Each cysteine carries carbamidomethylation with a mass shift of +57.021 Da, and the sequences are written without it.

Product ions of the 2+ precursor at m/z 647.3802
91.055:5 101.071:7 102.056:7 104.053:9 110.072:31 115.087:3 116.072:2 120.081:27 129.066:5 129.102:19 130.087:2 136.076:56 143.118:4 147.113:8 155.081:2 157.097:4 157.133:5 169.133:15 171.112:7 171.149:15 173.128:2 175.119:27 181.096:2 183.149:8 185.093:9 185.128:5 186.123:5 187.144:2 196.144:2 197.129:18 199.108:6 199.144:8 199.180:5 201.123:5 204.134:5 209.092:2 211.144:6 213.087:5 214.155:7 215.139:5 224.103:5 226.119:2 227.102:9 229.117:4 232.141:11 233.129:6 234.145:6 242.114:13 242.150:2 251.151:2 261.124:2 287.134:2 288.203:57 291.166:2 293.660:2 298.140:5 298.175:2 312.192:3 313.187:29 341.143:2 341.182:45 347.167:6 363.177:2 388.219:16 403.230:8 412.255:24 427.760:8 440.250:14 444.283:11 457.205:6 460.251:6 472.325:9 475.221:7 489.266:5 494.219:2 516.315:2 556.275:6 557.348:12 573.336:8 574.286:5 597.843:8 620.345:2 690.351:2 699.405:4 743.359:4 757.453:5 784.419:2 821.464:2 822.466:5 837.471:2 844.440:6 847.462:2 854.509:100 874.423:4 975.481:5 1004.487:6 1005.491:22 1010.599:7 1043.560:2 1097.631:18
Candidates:
1. VPSGVPGLDALLR (firm)
Modifications: none
Elemental formula: C58H100N16O17
Precursor mass error: +0.5 ppm
Intensity explained: 43%
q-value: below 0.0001
Protein: non-specific serine/threonine protein kinase (MXAN_7149, Q1CWG1)
Residues: 15-27
Protein's organism: Myxococcus xanthus
Marked peaks: [(169.133, "a2+"), (175.119, "y1+"), (197.129, "b2+"), (224.103, "int(PSG-H2O)"), (242.114, "int(PSG)"), (288.203, "y2+"), (313.187, "a4+"), (341.182, "b4+"), (412.255, "a5+"), (427.760, "y8++"), (440.250, "b5+"), (472.325, "y4+"), (597.843, "y12++"), (757.453, "y7+"), (854.509, "y8+"), (1010.599, "y10+"), (1097.631, "y11+")]
Looks chimeric with: QLPQHMVPSTFVHLGVLPLTPSGK (4+), giving y1+ 147.113, y2+ 204.134, b2+ 242.150, y3+ 291.166, y4+ 388.219, y5+ 489.266, y7+ 699.405

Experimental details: The sample under study is from Myxococcus xanthus DK 1622. Enzymatic digestion was performed using trypsin. MS instrument: Q Exactive.